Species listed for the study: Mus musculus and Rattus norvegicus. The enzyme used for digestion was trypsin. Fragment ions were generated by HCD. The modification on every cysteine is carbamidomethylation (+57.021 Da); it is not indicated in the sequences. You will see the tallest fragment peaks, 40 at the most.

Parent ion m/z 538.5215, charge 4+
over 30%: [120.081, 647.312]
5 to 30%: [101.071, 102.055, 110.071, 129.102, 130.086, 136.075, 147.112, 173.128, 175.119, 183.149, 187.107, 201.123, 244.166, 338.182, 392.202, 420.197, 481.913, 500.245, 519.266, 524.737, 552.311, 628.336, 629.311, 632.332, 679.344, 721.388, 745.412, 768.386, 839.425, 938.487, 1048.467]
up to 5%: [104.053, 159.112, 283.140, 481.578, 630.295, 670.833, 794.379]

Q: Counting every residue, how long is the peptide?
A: The peptide is 19 residues long.

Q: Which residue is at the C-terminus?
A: Arginine, symbol R.

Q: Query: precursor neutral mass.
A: Neutral mass: 2150.057 Da; formula: (m/z − 1.00728) × 4.

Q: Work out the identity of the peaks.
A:
* 101.07 = Imm-Q
* 102.06 = Imm-E
* 110.07 = Imm-H
* 120.08 = Imm-F
* 136.08 = Imm-Y
* 175.12 = y1
* 283.14 = int PAN
* 338.18 = y2
* 392.20 = int FFP
* 420.20 = int PANH
* 500.25 = b5
* 519.27 = int PANHV
* 552.31 = y4
* 647.31 = b6
* 670.83 = y12-NH3++
* 679.34 = y12++
* 768.39 = y6
* 794.38 = b7
* 839.43 = y7
* 938.49 = y8

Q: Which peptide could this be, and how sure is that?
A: KGQEGFFPANHVASETLYR
Estimated confidence: 99%

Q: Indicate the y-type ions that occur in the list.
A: y1, y2, y4, y6, y7, y8 and y12.

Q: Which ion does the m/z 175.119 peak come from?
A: You are looking at y1 at m/z 175.119, which corresponds to the last residue (R), charge 1+.

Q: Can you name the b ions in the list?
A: b5, b6 and b7.

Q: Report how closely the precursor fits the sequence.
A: Using the theoretical m/z of 538.5209, one obtains an error of +1.1 ppm.